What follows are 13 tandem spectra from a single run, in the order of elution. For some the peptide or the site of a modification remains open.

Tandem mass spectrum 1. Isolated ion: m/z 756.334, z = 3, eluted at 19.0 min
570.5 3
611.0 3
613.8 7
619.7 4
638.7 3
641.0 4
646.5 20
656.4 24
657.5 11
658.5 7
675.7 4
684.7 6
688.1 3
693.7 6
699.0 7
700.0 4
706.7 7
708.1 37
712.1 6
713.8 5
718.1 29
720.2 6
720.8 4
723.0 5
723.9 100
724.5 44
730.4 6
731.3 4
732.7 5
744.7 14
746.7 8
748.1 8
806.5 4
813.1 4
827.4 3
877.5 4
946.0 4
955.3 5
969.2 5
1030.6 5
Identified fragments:
- y6, 656.4
- y17(3+), 646.5
- b11, 1030.6
- prec-98(3+), 723.9
- y6 isotope, 657.5
ID: AGSDGEANKAEERES[+79.9663]PTVSPR (prob. 75%) or AGSDGEANKAEERESPTVS[+79.9663]PR (prob. 5%)
Too few site-determining ions to place the modification firmly.

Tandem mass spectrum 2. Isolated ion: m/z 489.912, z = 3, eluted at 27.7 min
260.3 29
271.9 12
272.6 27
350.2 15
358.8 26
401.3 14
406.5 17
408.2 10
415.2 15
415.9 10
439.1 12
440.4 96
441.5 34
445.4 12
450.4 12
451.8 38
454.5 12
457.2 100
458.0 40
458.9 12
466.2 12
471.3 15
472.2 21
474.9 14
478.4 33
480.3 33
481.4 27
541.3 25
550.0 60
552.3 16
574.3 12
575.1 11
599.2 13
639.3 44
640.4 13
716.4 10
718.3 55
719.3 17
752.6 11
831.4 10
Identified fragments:
- y3, 439.1
- y4, 552.3
- y5, 639.3
- y6, 752.6
- b6, 716.4
- b6(2+), 358.8
- b10(2+), 599.2
- y4-98, 454.5
- y5-98, 541.3
- b7-18(2+), 406.5
- b10-98(2+), 550.0
- prec-98(3+), 457.2
- y5 isotope, 640.4
ID: KKEQSDISIS[+79.9663]PR (prob. 98%)
Elemental formula: C58H103N18O24P; Intensity explained: 36%; Protein: Arginine/serine-rich coiled-coil protein 2 (Rsrc2, S4R2L4); Residues: 23-34; Species: Mus musculus

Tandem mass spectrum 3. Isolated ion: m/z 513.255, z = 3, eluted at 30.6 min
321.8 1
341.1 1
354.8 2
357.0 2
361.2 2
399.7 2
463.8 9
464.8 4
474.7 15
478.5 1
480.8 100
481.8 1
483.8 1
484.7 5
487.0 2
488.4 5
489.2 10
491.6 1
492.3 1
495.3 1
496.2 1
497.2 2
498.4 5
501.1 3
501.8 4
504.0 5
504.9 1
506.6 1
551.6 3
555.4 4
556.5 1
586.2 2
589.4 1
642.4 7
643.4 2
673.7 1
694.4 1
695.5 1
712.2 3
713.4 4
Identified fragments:
- y4, 498.4
- y5, 555.4
- y7, 713.4
- y11(2+), 551.6
- b6, 712.2
- b8-98(2+), 399.7
- prec-98(3+), 480.8
- y5 isotope, 556.5
ID: RLS[+79.9663]STSLASGHSVR (prob. 40%) or RLSSTS[+79.9663]LASGHSVR (prob. 30%) or RLSS[+79.9663]TSLASGHSVR (prob. 20%) or RLSST[+79.9663]SLASGHSVR (prob. 5%)
Too few site-determining ions to place the modification firmly.
Protein: Serine/threonine-protein kinase D2 (Prkd2, Q8BZ03); Residues: 195-208; Species: Mus musculus

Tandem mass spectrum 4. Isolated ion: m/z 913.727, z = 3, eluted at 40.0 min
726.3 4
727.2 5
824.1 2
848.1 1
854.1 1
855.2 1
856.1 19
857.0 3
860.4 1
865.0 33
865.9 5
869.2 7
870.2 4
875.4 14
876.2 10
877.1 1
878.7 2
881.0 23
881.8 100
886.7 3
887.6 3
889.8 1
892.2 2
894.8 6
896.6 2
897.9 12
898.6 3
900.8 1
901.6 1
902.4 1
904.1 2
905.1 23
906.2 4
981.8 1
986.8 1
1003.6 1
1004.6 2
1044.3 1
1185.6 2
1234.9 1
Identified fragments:
- y14(2+), 824.1
- b12(2+), 726.3
- b15(2+), 869.2
- b22(3+), 856.1
ID: [-17.0265]-QLHGHREHDNEDLGDS[+79.9663]AENHLPR (prob. 90%)
Elemental formula: C109H164N39O43P; Intensity explained: 10%; Protein: Histidine rich calcium binding protein (Hrc, G5E8J6); Residues: 114-136; Species: Mus musculus

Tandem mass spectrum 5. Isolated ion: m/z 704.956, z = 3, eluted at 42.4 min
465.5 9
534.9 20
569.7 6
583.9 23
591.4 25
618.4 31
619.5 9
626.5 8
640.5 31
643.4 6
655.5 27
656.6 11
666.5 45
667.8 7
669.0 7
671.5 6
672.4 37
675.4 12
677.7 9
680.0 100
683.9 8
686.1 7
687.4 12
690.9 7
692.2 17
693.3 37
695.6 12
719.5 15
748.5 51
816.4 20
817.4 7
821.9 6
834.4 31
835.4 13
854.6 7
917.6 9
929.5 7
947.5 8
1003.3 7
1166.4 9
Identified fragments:
- y6, 618.4
- y7, 719.5
- y8, 834.4
- y9, 947.5
- b9, 1003.3
- b10, 1166.4
- b10(2+), 583.9
- b11(2+), 640.5
- b13(2+), 748.5
- y8-18, 816.4
- y9-18, 929.5
- y9-18(2+), 465.5
- b7-98, 643.4
- b10-98(2+), 534.9
- b11-98(2+), 591.4
- b17-18(2+), 917.6
- prec-98(3+), 672.4
- y6 isotope, 619.5
- y8 isotope, 835.4
ID: RGSGS[+79.9663]SEDM[+15.9949]YLDTPTSASR (prob. 30%) or RGSGSS[+79.9663]EDM[+15.9949]YLDTPTSASR (prob. 30%) or RGS[+79.9663]GSSEDM[+15.9949]YLDTPTSASR (prob. 25%)
Too few site-determining ions to place the modification firmly.
Protein: Protein phosphatase 1 regulatory subunit 3A (Ppp1r3a, Q99MR9); Residues: 46-64; Species: Mus musculus

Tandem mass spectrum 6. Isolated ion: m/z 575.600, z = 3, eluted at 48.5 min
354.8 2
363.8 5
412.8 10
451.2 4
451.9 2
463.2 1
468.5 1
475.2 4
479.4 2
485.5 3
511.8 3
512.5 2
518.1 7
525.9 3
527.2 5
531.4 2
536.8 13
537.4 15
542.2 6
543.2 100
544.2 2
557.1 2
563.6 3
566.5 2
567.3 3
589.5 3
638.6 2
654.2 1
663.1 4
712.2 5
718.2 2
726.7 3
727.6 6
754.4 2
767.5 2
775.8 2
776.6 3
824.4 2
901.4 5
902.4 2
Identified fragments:
- y7, 824.4
- y7(2+), 412.8
- b7, 901.4
- b7(2+), 451.2
- y7-98(2+), 363.8
- y9-18(2+), 536.8
- y11-98(2+), 589.5
- prec-98(3+), 543.2
- b7 isotope, 902.4
ID: [+42.0106]-MEFGKHEPGSS[+79.9663]LKR (prob. 65%) or [+42.0106]-MEFGKHEPGS[+79.9663]SLKR (prob. 30%)
Too few site-determining ions to place the modification firmly.

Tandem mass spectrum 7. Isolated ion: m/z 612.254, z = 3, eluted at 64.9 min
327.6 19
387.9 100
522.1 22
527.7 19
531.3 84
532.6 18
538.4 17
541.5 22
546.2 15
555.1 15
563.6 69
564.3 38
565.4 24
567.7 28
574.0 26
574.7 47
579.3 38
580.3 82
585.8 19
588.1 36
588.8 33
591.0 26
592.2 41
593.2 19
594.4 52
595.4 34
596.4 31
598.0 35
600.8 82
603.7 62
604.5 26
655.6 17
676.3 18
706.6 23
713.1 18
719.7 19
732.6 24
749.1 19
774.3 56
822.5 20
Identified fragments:
- y11(2+), 655.6
- y4-17, 546.2
- b7-98, 676.3
- y6(2+) or b7(2+), 387.9
- y9(2+) or b10(2+), 531.3
- y6 or b7, 774.3
ID: ASS[+79.9663]VTTFTGEPNMC[+57.0215]PR (prob. 35%) or AS[+79.9663]SVTTFTGEPNMC[+57.0215]PR (prob. 30%) or ASSVT[+79.9663]TFTGEPNMC[+57.0215]PR (prob. 10%) or ASSVTTFT[+79.9663]GEPNMC[+57.0215]PR (prob. 5%)
Too few site-determining ions to place the modification firmly.
Protein: Cysteine-rich protein 2 (Crip2, Q9DCT8); Residues: 113-128; Species: Mus musculus

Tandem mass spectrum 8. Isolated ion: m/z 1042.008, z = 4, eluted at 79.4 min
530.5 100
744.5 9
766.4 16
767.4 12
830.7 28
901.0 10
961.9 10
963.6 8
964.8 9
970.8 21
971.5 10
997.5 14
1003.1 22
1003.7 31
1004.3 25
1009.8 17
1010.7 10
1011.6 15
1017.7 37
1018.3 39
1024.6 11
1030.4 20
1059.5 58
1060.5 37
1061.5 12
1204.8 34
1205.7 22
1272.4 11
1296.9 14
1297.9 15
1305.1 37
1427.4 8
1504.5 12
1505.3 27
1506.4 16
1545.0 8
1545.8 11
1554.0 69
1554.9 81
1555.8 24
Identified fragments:
- y6, 766.4
- y9, 1059.5
- y9(2+), 530.5
- y24(2+), 1296.9
- b26(3+), 901.0
- b30(2+), 1554.0
- b24-98(2+), 1204.8
- b29(2+) or b30-98(2+), 1504.5
- y14-17 or a15, 1545.8
- prec-98(4+), 1017.7
- y9 isotope, 1060.5
ID: RPHHSQPASAC[+57.0215]GSLSPASQTS[+79.9663]PPSPPPPLVPPVPEDLHR (prob. 20%) or RPHHSQPASAC[+57.0215]GSLSPASQTSPPS[+79.9663]PPPPLVPPVPEDLHR (prob. 15%) or RPHHSQPASAC[+57.0215]GSLS[+79.9663]PASQTSPPSPPPPLVPPVPEDLHR (prob. 10%)
Too few site-determining ions to place the modification firmly.

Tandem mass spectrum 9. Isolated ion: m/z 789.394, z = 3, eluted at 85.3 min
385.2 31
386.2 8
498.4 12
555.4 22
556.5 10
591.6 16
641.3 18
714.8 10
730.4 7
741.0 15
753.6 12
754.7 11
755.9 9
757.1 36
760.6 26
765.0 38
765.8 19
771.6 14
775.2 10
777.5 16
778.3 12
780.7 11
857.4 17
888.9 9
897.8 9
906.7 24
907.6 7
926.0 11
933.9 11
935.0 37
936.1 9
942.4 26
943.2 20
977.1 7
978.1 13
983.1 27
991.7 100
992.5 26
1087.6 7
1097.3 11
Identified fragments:
- y3, 385.2
- y4, 498.4
- y5, 555.4
- b11(2+), 641.3
- b16(2+), 906.7
- b17(2+), 935.0
- b18(2+), 991.7
- b17-18(2+), 926.0
- b20-18(2+), 1087.6
- b16-98(2+) or b15(2+), 857.4
- prec-98(3+), 757.1
- y3 isotope, 386.2
- y5 isotope, 556.5
ID: VVRSTQDLS[+79.9663]DVSTDEVGIPLR (prob. 25%) or VVRS[+79.9663]TQDLSDVSTDEVGIPLR (prob. 25%) or VVRSTQDLSDVS[+79.9663]TDEVGIPLR (prob. 20%) or VVRSTQDLSDVST[+79.9663]DEVGIPLR (prob. 10%)
Too few site-determining ions to place the modification firmly.

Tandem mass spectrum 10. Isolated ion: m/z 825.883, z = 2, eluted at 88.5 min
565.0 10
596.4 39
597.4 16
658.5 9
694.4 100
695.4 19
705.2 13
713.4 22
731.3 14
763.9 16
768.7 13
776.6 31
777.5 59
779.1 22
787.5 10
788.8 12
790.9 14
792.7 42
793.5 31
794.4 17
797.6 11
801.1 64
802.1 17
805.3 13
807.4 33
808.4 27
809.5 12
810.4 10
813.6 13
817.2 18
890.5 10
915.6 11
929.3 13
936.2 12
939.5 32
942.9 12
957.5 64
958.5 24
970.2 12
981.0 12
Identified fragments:
- y6, 694.4
- y7, 807.4
- b7, 731.3
- b9, 957.5
- y6-98, 596.4
- b7-18, 713.4
- b9-18, 939.5
- prec-98(2+), 776.6
- prec-18(2+), 817.2
- y6 isotope, 695.4
- b9 isotope, 958.5
ID: EIGVGC[+57.0215]DLLPS[+79.9663]PTGR (prob. 80%) or EIGVGC[+57.0215]DLLPSPT[+79.9663]GR (prob. 10%)
Too few site-determining ions to place the modification firmly.
Protein: Myocardial zonula adherens protein (Myzap, Q3UIJ9); Residues: 425-439; Species: Mus musculus

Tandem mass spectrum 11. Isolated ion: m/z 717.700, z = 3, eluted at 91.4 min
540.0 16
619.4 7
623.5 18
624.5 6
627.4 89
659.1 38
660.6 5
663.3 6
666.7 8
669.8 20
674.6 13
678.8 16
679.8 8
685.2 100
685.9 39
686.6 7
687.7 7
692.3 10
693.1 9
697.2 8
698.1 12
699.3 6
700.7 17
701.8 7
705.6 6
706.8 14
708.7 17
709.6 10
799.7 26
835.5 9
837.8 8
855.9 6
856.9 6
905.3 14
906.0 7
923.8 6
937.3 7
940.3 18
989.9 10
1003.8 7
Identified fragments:
- y10(2+), 540.0
- y11(2+), 623.5
- y12(2+), 659.1
- y15(2+), 799.7
- y17(2+), 905.3
- b9, 835.5
- y13-98(2+), 666.7
- prec-98(3+), 685.2
ID: SSPAPNPALAS[+79.9663]PGPAQLQLVR (prob. 90%)
Elemental formula: C91H152N27O31P; Intensity explained: 36%; Protein: KN motif and ankyrin repeat domain-containing protein 3 (Kank3, Q9Z1P7); Residues: 166-186; Species: Mus musculus

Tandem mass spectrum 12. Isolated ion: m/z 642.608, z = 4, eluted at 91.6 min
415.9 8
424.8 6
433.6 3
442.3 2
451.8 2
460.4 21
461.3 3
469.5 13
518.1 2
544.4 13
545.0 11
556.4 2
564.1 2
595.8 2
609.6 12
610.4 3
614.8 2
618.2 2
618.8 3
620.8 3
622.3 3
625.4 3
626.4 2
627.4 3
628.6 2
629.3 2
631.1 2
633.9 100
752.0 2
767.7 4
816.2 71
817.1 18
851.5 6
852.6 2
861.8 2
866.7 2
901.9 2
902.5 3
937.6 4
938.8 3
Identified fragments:
- y5, 622.3
- y14(2+), 816.2
- y14(3+), 544.4
- y15(2+), 851.5
- b9, 937.6
- b9(2+), 469.5
- b9-18(2+), 460.4
- b9 isotope, 938.8
ID: RPIPISTTAPPIQS[+79.9663]PLPVIPHQK (prob. 90%)
Elemental formula: C115H192N31O33P; Intensity explained: 38%; Protein: LIM domain-binding protein 3 (Ldb3, Q9JKS4); Residues: 85-107; Species: Mus musculus

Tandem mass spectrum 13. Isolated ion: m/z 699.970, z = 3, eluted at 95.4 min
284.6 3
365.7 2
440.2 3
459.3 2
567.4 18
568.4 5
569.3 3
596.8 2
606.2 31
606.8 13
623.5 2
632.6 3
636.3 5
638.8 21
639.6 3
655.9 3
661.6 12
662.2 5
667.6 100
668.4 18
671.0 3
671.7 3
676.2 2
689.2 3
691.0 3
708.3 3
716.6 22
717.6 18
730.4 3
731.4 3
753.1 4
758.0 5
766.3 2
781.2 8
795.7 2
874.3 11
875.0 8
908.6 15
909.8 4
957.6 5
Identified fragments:
- y5, 567.4
- y6, 730.4
- y11(2+), 716.6
- y12(2+), 781.2
- y13(2+), 874.3
- y14(3+), 638.8
- y14-98(2+), 908.6
- y14-98(3+), 606.2
- b4-98, 440.2
- prec-98(3+), 667.6
- y5 isotope, 568.4
ID: SPS[+79.9663]WEPFRDWYPAHSR (prob. 70%) or S[+79.9663]PSWEPFRDWYPAHSR (prob. 20%)
Too few site-determining ions to place the modification firmly.
Protein: Heat shock protein beta-1 (Hspb1, P14602); Residues: 13-28; Species: Mus musculus

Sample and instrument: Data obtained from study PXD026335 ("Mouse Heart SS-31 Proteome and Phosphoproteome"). The sample was obtained from Mus musculus. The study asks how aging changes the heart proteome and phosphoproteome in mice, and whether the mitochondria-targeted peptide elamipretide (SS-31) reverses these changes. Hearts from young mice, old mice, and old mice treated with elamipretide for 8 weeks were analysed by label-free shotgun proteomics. The sample: material: heart; extract: phosphopeptide enrichment (Fe-IMAC); method: LTQ Orbitrap Velos, CID ion trap MS/MS. Digestion of the proteins employed trypsin. Note that fragmentation was by CID. The fragment scans are low resolution (about ±0.5 m/z).